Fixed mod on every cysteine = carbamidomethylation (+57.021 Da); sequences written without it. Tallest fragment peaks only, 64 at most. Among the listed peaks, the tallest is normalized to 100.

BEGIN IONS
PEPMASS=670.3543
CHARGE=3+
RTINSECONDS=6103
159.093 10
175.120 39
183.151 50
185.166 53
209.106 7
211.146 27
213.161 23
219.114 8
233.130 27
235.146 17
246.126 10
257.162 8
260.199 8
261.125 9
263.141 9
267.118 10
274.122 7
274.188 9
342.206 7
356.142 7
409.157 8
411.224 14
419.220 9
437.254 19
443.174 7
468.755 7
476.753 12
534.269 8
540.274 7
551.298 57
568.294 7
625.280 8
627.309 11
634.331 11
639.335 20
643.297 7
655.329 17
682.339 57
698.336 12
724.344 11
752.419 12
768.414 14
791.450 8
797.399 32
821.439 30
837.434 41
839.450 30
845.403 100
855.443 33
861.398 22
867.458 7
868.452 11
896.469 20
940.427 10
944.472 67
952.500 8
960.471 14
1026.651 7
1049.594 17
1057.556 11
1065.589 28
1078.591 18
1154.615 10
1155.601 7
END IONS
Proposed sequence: IVSM[Oxidation]HALSPIVYMNYVR (very strong)
PTMs: oxidation on M4; Calculated mass: 2008.0274 Da; Matched intensity: 63%; Backbone bonds with an ion: 12 of 16; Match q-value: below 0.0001; Protein match: Egg-specific protein (693022, Q17219); Organism: Bombyx mori; Precursor neutral mass: 2008.041 Da; Residues whose order the peaks leave open: I1-V2, S3-A6
Explained peaks: 175.120 is y1 | 274.188 is y2 | 437.254 is y3 | 551.298 is y4 | 682.339 is y5 | 845.403 is y6 | 944.472 is y7 | 1057.556 is y8 | 1154.615 is y9 | 213.161 is b2 | 655.329 is b6 | 768.414 is b7 | 855.443 is b8 | 952.500 is b9 | 476.753 is b9++ | 1065.589 is b10 | 257.162 is y2-NH3 | 534.269 is y4-NH3 | 791.450 is b8-CH4SO | 837.434 is b8-H2O | 419.220 is b8-H2O++ | 185.166 is a2 | 183.151 is int(PI-CO) | 209.106 is int(HA) | 211.146 is int(PI) | 235.146 is int(VY-CO) | 263.141 is int(VY) | 356.142 is int(M[Oxidation]HA) | 409.157 is int(YMN) | 443.174 is int(SM[Oxidation]HA)

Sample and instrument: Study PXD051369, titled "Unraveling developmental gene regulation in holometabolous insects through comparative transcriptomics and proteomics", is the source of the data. The sample originates from Bombyx mori. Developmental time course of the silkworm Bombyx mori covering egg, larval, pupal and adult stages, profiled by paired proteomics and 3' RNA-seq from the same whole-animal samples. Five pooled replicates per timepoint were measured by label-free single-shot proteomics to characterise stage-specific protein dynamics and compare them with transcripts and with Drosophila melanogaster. Conditions of this sample: material: whole animal; time: egg, freshly laid (white); stage: egg. enzyme=trypsin. Fragmentation was carried out by HCD, with Orbitrap Exploris 480 as the instrument.